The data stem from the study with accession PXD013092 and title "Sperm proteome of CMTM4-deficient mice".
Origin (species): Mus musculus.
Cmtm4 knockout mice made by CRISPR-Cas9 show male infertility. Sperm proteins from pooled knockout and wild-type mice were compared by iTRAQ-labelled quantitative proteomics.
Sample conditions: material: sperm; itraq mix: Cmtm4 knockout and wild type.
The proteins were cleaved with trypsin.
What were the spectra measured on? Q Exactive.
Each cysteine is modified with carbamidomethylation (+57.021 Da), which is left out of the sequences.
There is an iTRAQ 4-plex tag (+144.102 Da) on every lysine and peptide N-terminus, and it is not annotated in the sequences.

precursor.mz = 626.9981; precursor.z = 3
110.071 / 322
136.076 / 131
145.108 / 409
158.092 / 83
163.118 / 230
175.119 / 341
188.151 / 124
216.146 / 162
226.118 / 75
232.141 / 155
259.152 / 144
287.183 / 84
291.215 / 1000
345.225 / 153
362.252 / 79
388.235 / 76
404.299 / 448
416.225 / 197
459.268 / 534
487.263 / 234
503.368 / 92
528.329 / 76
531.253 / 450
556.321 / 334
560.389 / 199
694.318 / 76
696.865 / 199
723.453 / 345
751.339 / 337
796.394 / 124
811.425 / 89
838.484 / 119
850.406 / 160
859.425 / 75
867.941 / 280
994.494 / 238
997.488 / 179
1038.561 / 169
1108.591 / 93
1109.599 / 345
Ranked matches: unassigned